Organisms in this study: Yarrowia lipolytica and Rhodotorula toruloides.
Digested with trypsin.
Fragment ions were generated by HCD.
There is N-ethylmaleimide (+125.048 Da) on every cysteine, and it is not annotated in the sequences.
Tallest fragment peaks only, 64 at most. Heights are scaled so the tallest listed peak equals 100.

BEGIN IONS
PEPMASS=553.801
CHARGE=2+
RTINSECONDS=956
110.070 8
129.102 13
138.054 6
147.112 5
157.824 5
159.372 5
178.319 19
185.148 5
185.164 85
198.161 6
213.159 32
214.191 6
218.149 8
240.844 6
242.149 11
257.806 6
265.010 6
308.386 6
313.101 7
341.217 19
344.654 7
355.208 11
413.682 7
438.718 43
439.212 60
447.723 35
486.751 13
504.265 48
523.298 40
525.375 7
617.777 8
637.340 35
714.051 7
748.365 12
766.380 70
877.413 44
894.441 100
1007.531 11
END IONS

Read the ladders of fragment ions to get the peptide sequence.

The precursor at m/z 553.801 with charge 2+ has a neutral mass of 1105.587 Da.

y-ion series, C-terminus onward, starting at 19.018 (water plus a proton):
y1 147.112: +128.094 = K
y2 218.149: +71.037 = A
y3 355.208: +137.059 = H
y5 523.298: +168.090 = possibly A + P (order not shown)
y6 637.340: +114.042 = N
y7 766.380: +129.040 = E
y8 894.441: +128.061 = Q
y9 1007.531: +113.090 = L/I
MH+ exceeds the last y ion by 99.06, corresponding to V

Stepping through the b ions from the N-terminus, beginning from a proton (1.007):
b2 213.159: +212.152 = possibly L/I + V (order not shown)
b3 341.217: +128.058 = Q

So far the sequence reads VLQEN<gap 168.090>HAK, with masses in place of the unread parts. L is written for L/I.

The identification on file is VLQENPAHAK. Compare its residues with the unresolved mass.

168.090 = PA (calculated 168.090)
Calculated mass 1105.588 Da; observed 1105.587 Da.

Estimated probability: 0.99
Labelled peaks: 147.112 (y1), 218.149 (y2), 355.208 (y3), 523.298 (y5), 637.340 (y6), 766.380 (y7), 894.441 (y8), 447.723 (y8^2+), 1007.531 (y9), 504.265 (y9^2+), 213.159 (b2), 341.217 (b3), 129.102 (y1-H2O), 748.365 (y7-H2O), 877.413 (y8-NH3), 438.718 (y8-H2O^2+), 439.212 (y8-NH3^2+), 185.164 (a2), 242.149 (int. LQ), 110.070 (immonium H)